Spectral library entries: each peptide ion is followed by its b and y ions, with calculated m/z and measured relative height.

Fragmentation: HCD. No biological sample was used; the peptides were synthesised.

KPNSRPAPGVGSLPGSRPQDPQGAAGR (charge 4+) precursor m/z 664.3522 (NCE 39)
175.119	8	y1
214.119	7	b4^2
226.155	2	b2
232.140	3	y2
303.178	6	y3
328.677	11	y7^2
354.533	1	b11^3
374.215	3	y4
386.191	2	y8^2
431.236	19	y5
498.746	11	y10^2
531.296	9	b11^2
559.295	8	y6
631.354	4	b13^2
648.824	1	y13^2
656.347	100	y7
771.374	15	y8
829.958	8	b17^2
899.433	4	y9
996.486	9	y10
1000.027	4	b20^2

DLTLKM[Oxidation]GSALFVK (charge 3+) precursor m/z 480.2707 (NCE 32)
147.113	53	y1
197.128	4	y3^2
229.118	52	b2
246.181	37	y2
253.670	2	y4^2
330.166	13	b3
393.250	37	y3
434.733	2	y8^2
498.781	100	y9^2
506.334	25	y4
555.323	35	y10^2
577.371	26	y5
605.847	87	y11^2
662.389	3	y12^2
664.403	10	y6
721.424	50	y7
868.460	59	y8
996.555	21	y9

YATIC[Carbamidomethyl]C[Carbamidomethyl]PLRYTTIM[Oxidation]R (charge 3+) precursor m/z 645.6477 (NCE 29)
175.119	9	y1
235.108	32	b2
336.155	11	b3
478.753	1	y7^2
583.821	11	y9^2
637.334	2	y5
663.836	22	y10^2
743.852	95	y11^2
800.394	44	y12^2
800.397	44	y6
807.394	2	b13^2
850.918	100	y13^2
886.436	42	y14^2

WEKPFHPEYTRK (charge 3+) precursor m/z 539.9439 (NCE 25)
147.113	11	y1
316.129	19	b2
397.214	100	y6^2
413.206	8	b6^2
444.224	2	b3
465.743	9	y7^2
526.253	7	b8^2
539.277	3	y8^2
567.325	7	y4
587.804	71	y9^2
651.851	69	y10^2
696.367	6	y5
716.373	36	y11^2
736.359	4	b11^2
793.420	29	y6
825.404	32	b6
930.479	2	y7

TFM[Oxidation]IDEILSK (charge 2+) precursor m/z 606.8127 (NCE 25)
147.113	4	y1
234.145	14	y2
249.123	34	b2
347.229	9	y3
396.159	16	b3
460.313	5	y4
482.755	40	y8^2
509.243	4	b4
556.289	25	y9^2
589.356	7	y5
624.270	2	b5
704.383	32	y6
753.312	3	b6
817.467	48	y7
866.396	3	b7
964.502	100	y8
979.480	2	b8
1066.513	1	b9
1111.570	2	y9

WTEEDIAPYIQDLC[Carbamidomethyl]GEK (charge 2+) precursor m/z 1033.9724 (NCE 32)
147.113	3	y1
276.155	1	y2
288.134	14	b2
333.177	7	y3
417.177	5	b3
493.208	19	y4
546.219	8	b4
606.292	24	y5
611.792	4	y10^2
647.311	2	y11^2
661.246	19	b5
721.319	19	y6
774.330	5	b6
845.368	5	b7
849.377	18	y7
890.409	3	y15^2
962.461	14	y8
1105.484	1	b9
1125.525	6	y9
1222.577	100	y10
1293.614	45	y11
1406.698	8	y12
1521.725	5	y13
1650.768	3	y14
1779.811	2	y15
1880.858	1	y16

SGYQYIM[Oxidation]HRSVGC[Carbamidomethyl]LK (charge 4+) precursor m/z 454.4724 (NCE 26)
145.061	28	b2
147.113	19	y1
260.197	2	y2
308.124	5	b3
319.508	2	y8^3
368.520	2	y9^3
406.214	5	y10^3
410.229	8	y7^2
436.183	23	b4
460.569	14	y11^3
477.249	10	y4
478.758	27	y8^2
503.255	14	y12^3
519.231	2	b13^3
552.276	54	y9^2
557.610	40	y13^3
576.617	48	y14^3
599.246	6	b5
608.818	59	y10^2
663.349	5	y6
690.350	100	y11^2
754.379	34	y12^2

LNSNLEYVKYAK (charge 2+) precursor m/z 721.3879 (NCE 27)
147.113	39	y1
218.150	34	y2
228.134	88	b2
315.166	30	b3
381.213	54	y3
429.209	26	b4
507.287	8	y8^2
509.308	45	y4
542.293	20	b5
564.308	13	y9^2
607.824	89	y10^2
612.817	6	b10^2
648.335	9	b11^2
664.846	90	y11^2
671.336	10	b6
771.440	58	y6
834.399	4	b7
900.483	100	y7
933.468	7	b8
1013.567	56	y8
1127.609	33	y9
1214.642	93	y10
1224.626	14	b10
1295.663	14	b11
1328.684	11	y11

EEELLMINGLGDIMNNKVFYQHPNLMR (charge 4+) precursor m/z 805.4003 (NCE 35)
175.119	46	y1
259.092	42	b2
267.147	5	y4^2
384.203	7	y6^2
388.135	43	b3
419.243	5	y3
501.219	13	b4
516.270	6	y12^3
533.286	8	y4
603.298	7	y9^2
614.303	6	b5
630.339	100	y5
652.832	6	y10^2
693.008	5	y17^3
716.880	5	y11^2
745.344	5	b6
767.398	37	y6
773.901	4	y12^2
830.922	13	y13^2
858.428	3	b7
895.457	22	y7
896.443	21	y14^2
952.985	12	y15^2
1010.498	4	y16^2
1030.517	10	y26^3
1039.009	22	y17^2
1058.520	26	y8
1095.551	4	y18^2
1124.062	6	y19^2
1181.083	7	y20^2
1205.588	42	y9
1237.625	4	y21^2
1304.657	23	y10
1432.752	7	y11

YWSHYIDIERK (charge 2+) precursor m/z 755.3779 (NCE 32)
147.113	2	y1
303.214	17	y2
350.150	29	b2
432.257	6	y3
437.182	7	b3
468.761	2	y7^2
537.291	61	y8^2
545.341	46	y4
574.241	15	b4
580.807	68	y9^2
660.367	33	y5
673.846	28	y10^2
682.325	9	b10^2
737.304	16	b5
773.452	65	y6
850.388	8	b6
936.515	100	y7
965.415	12	b7
1073.574	31	y8
1160.606	75	y9

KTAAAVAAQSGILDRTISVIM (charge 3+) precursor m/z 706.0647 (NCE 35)
150.058	100	y1
230.150	9	b2
263.142	92	y2
301.187	7	b3
307.187	11	b7^2
342.706	13	b8^2
372.224	14	b4
406.735	6	b9^2
443.261	31	b5
450.251	7	b10^2
478.762	4	b11^2
542.330	52	b6
613.367	45	b7
649.359	3	b14^2
684.404	29	b8
727.410	8	b15^2
777.934	22	b16^2
812.462	22	b9
819.476	4	y7
834.476	25	b17^2
877.992	78	b18^2
899.495	9	b10
927.526	51	b19^2
934.503	13	y8
956.516	22	b11
1047.587	16	y9
1069.600	10	b12
1182.684	4	b13
1217.692	4	y11

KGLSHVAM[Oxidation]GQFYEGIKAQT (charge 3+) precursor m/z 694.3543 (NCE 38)
120.066	65	y1
186.124	10	b2
248.124	16	y2
262.153	18	b5^2
299.208	27	b3
311.687	19	b6^2
347.206	45	b7^2
386.240	16	b4
420.723	43	b8^2
447.256	92	y4
449.234	31	b9^2
513.263	61	b10^2
523.299	100	b5
560.340	14	y5
586.798	19	b11^2
617.362	35	y6
622.367	61	b6
693.404	50	b7
746.404	23	y7
761.361	8	b14^2
840.440	8	b8
897.461	30	b9
909.468	16	y8
1025.520	34	b10
1172.588	11	b11

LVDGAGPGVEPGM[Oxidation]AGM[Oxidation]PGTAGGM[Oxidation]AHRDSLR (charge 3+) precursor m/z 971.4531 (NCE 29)
175.119	7	y1
213.160	16	b2
328.187	11	b3
375.235	16	y3
385.208	10	b4
456.245	10	b5
513.267	7	b6
558.272	5	y10^2
721.352	23	y14^2
766.409	13	b9
823.380	6	y16^2
895.452	14	b10
1009.454	100	y20^2
1073.975	53	y21^2
1123.509	9	y22^2
1152.020	9	y23^2
1200.546	42	y24^2
1229.057	38	y25^2
1264.576	6	y26^2
1287.622	7	y12
1350.600	14	y28^2

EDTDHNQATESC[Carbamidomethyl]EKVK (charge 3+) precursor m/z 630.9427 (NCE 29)
147.113	14	y1
245.077	12	b2
246.181	13	y2
375.694	38	y6^2
420.660	12	b7^2
490.740	45	y8^2
647.309	13	y11^2
663.349	51	y5
715.838	21	y12^2
750.381	100	y6
773.352	15	y13^2
823.876	16	y14^2
872.858	15	b15^2
879.424	83	y7
881.389	19	y15^2
911.349	14	b8
980.472	87	y8